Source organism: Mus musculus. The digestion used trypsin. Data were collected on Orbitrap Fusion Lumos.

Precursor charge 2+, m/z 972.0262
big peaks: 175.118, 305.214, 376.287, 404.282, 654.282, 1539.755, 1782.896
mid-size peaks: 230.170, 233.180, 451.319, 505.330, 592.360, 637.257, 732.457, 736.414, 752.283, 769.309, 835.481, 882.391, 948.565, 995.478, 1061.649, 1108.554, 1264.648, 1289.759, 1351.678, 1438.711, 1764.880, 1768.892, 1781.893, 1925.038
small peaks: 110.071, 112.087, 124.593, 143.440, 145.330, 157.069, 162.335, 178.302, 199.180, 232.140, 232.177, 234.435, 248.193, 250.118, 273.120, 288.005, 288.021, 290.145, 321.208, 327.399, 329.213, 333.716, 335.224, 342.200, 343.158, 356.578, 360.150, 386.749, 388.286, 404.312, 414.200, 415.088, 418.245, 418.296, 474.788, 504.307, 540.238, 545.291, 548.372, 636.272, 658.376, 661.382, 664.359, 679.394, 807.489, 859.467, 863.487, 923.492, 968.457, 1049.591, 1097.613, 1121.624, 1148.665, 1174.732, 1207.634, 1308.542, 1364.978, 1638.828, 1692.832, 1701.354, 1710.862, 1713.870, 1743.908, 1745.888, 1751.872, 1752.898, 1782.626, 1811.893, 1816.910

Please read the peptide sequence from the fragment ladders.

A precursor at m/z 972.0262 with charge 2+ means a neutral mass of 1942.038 Da.

From the C-terminus, the y series, with water plus one proton (19.018) as its origin:
y1 175.118: +156.100 = R
y2 290.145: +115.027 = D
y4 540.238: +250.093 = a gap that fits C + F, or S + Y (order open)
y5 654.282: +114.044 = N
y6 769.309: +115.027 = D
y7 882.391: +113.082 = L/I
y8 995.478: +113.087 = L/I
y9 1108.554: +113.076 = L/I
y10 1207.634: +99.080 = V
y11 1264.648: +57.014 = G
y12 1351.678: +87.030 = S
y13 1438.711: +87.033 = S
y14 1539.755: +101.044 = T
Mass difference, last y ion to MH+: 403.29 = V with the terminal +304.21

Reading from the N-terminal end, the b series starts at a proton (1.007):
b1 404.282: +403.275 = V with the terminal +304.21
b2 505.330: +101.048 = T
b3 592.360: +87.030 = S
b4 679.394: +87.034 = S
b5 736.414: +57.020 = G
b6 835.481: +99.067 = V
b7 948.565: +113.084 = L/I
b8 1061.649: +113.084 = L/I
b9 1174.732: +113.083 = L/I
b10 1289.759: +115.027 = D

So far the sequence reads [TMTpro]-VTSSGVLLLDN[250.093]DR, with masses in place of the unread parts. Leu and Ile weigh the same, so both are written L.

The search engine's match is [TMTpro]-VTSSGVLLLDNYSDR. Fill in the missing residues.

250.093 = YS (calculated 250.095)
Whole peptide: calculated 1942.033 Da, measured 1942.038.

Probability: 99%
Annotated peaks: imm R-NH3 112.09; y1 175.12; y2-NH3 273.12; y2 290.15; whole tag 305.21; LLD internal 342.20; LDN internal 343.16; y3-NH3 360.15; a1 376.29; b1 404.28; b2 505.33; y4 540.24; b3 592.36; y5-H2O 636.27; y5-NH3 637.26; y5 654.28; b4-H2O 661.38; b4 679.39; b5 736.41; y6-NH3 752.28; y6 769.31; a6 807.49; b6 835.48; y7 882.39; b7 948.57; y8 995.48; b8 1061.65; y9 1108.55; b9 1174.73; y10 1207.63; y11 1264.65; b10 1289.76; y12 1351.68; y13 1438.71; y14 1539.76